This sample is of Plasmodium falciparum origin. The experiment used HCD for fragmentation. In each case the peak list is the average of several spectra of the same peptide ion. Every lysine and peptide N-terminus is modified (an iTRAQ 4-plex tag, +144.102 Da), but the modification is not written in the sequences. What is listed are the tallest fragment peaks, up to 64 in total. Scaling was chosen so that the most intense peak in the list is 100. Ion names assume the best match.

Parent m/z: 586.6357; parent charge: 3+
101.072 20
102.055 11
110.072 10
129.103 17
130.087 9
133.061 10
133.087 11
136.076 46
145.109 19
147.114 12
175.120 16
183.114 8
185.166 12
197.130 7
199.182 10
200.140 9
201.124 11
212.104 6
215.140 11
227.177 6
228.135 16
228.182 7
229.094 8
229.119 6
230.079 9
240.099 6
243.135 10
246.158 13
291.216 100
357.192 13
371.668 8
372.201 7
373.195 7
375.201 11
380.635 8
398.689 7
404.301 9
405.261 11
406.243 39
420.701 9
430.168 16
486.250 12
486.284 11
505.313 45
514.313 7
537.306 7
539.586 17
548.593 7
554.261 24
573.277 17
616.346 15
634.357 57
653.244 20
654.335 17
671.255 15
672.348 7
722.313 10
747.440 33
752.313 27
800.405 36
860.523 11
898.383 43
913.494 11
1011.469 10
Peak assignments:
y1 +K: 291.22
y2 +D: 406.24
y3 +V: 505.31
y4 +E: 634.36
y5 +I: 747.44
y6 +I: 860.52
b5: 671.26
b7 +VQ: 898.38
b8 +I: 1011.47
y4-H2O: 616.35
y7-NH3++: 486.28
b3-H3PO4: 372.20
b4-H3PO4: 486.25
b5-H3PO4: 573.28
b5-H2O: 653.24
b6-H3PO4: 672.35
b6-H2O: 752.31
b7-H3PO4: 800.41
b8-H3PO4: 913.49
internal II-CO: 199.18
internal VQ-CO: 200.14
internal EV-CO: 201.12
internal IE-CO: 215.14
internal II: 227.18
internal VQ: 228.14
internal EV: 229.12
internal IE: 243.14
Q immonium: 101.07
E immonium: 102.06
whole tag: 145.11
Putative peptide: SAS(ph)NSVQIIEVDK
Match confidence: 75%
Next best: S(ph)ASNSVQIIEVDK, 20%